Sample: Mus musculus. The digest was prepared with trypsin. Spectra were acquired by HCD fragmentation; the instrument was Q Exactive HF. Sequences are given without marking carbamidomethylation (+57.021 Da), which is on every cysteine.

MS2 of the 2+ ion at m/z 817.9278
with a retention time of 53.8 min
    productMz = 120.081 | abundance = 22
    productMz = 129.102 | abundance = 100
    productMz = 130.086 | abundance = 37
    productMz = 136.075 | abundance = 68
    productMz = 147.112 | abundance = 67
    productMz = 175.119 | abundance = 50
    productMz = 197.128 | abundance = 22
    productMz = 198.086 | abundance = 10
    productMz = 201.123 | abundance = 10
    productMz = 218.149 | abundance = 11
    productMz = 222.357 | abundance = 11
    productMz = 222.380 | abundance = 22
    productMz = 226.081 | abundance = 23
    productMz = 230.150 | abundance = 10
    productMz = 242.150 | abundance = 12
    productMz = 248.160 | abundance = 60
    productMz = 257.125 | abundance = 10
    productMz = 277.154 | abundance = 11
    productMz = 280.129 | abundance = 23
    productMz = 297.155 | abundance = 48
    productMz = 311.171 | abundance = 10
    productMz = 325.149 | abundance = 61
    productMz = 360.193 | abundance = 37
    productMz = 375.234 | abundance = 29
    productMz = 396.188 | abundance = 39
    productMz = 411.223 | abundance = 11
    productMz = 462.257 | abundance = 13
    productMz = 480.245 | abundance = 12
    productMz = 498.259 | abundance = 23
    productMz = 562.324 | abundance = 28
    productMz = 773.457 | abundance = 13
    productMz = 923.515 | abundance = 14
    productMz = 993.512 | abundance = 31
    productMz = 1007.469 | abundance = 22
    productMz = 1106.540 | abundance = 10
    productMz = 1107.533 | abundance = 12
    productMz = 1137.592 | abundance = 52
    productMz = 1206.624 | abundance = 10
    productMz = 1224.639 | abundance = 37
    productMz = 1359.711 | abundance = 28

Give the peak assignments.
147.112 (y1 +K), 248.160 (y2 +T), 411.223 (y3 +Y), 498.259 (y4 +S), 242.150 (b2 +LQ), 923.515 (b7), 462.257 (b7^2), 1137.592 (b9 +VD), 1224.639 (b10 +S), 129.102 (y1-18), 130.086 (y1-17), 230.150 (y2-18), 480.245 (y4-18), 993.512 (y8-18), 1206.624 (b10-18), 136.075 (Y immonium)

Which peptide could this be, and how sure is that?
LQERPWLVDSYTK, almost certain